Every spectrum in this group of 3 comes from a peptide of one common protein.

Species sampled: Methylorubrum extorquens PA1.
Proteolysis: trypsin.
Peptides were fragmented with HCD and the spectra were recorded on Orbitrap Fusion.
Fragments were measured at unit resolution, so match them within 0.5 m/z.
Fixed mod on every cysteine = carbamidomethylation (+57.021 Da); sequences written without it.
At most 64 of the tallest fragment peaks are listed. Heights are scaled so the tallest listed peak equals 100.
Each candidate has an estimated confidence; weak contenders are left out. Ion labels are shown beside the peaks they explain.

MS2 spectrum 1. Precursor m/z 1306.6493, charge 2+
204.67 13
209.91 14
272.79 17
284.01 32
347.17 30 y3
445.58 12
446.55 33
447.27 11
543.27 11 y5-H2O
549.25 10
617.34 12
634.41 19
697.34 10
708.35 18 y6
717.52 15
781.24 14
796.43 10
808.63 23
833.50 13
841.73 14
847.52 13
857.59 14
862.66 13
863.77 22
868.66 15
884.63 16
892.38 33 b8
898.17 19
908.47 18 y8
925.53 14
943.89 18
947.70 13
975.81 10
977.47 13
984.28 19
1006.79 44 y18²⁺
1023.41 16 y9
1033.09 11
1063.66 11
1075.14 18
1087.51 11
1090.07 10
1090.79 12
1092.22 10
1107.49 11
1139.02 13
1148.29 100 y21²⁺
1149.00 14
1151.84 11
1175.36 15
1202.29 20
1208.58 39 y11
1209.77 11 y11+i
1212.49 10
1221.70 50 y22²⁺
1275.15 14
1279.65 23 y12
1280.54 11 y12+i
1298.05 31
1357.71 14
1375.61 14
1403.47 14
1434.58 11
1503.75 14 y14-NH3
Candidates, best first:
1. VAFPADYQAEQLAGKDAEFDVTVK (prob. 99%)

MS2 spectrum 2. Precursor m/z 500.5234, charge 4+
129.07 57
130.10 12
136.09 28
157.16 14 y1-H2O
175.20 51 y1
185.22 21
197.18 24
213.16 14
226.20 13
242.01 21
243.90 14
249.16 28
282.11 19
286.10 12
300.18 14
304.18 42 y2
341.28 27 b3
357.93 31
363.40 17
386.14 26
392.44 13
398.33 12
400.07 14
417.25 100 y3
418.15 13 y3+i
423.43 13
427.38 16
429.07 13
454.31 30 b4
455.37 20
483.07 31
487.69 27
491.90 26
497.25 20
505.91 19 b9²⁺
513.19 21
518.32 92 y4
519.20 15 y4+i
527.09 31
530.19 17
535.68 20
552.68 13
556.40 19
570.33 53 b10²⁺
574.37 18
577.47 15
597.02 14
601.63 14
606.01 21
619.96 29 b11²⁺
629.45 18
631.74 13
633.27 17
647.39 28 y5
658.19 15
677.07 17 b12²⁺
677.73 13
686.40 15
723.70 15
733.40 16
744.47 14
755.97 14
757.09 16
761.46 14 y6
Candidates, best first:
1. KLVLKPSDEEVNETLER (prob. 99%)

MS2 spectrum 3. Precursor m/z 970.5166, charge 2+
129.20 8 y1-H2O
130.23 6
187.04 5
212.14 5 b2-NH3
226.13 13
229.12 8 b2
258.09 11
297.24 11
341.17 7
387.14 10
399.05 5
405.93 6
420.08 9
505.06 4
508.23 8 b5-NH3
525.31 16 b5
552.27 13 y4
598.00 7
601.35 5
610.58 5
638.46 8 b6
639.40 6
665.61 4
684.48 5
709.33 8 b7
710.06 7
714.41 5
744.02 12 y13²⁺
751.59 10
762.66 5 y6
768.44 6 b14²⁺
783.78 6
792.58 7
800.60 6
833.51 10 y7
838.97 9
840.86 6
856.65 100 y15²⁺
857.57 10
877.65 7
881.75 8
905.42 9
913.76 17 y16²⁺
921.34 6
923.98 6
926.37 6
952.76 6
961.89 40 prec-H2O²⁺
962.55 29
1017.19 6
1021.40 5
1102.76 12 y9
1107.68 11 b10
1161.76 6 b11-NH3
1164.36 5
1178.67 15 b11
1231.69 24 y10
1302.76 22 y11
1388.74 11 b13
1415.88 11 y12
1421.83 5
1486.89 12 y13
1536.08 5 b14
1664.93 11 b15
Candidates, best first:
1. NNPQALAELRAPLFEEK (prob. 99%)

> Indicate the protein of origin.
Trigger factor (tig, A9W5F4).

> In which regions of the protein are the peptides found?
KLVLKPSDEEVNETLER (137-153), VAFPADYQAEQLAGKDAEFDVTVK (227-250), NNPQALAELRAPLFEEK (407-423).

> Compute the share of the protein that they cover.
They account for 58 of the protein's 478 residues (12%).